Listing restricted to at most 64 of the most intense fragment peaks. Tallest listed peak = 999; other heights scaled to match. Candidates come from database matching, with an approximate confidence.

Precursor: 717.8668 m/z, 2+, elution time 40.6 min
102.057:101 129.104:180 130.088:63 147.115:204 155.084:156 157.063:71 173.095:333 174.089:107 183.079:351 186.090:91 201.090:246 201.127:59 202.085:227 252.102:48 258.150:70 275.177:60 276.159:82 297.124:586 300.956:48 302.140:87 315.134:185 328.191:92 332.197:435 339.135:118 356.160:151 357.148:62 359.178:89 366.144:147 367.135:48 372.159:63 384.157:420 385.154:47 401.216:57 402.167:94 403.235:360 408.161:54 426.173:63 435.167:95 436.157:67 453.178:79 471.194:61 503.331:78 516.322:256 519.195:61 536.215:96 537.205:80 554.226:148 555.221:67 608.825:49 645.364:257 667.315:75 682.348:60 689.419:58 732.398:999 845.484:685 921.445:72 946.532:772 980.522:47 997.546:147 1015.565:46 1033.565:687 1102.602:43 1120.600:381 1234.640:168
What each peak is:
mz,ion
147.12,y1 +K
275.18,y2 +Q
332.20,y3 +G
403.24,y4 +A
516.32,y5 +L
645.36,y6 +E
732.40,y7 +S
845.48,y8 +L
946.53,y9 +T
1033.57,y10 +S
1120.60,y11 +S
1234.64,y12 +N
201.09,b2 +EA
315.13,b3 +N
402.17,b4 +S
129.10,y1-H2O
130.09,y1-NH3
258.15,y2-NH3
608.83,y12-H2O^2+
183.08,b2-H2O
297.12,b3-H2O
384.16,b4-H2O
471.19,b5-H2O
102.06,a1
173.10,a2
174.09,int(NS-CO)
186.09,int(AN)
201.13,int(LS)
202.09,int(NS)
Peptide call: EANSSTLSELAGQK - 99%
Calculated monoisotopic mass: 1433.6998 Da | Backbone bonds with an ion: 12 of 13 | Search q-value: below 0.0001 | Protein match: Large ribosomal subunit protein bL9 (rplI, A0AAW8REQ6) | Residues: 38-51 | Species: Carnobacterium divergens | Precursor neutral mass: 1433.719 Da

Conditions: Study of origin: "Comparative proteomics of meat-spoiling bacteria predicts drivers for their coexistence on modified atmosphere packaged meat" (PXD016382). Conditions of this sample: material: bacterial cells; medium: meat simulation medium; time: exponential growth phase. Digestion: trypsin. Spectra from Q Exactive HF-X, fragmentation method HCD.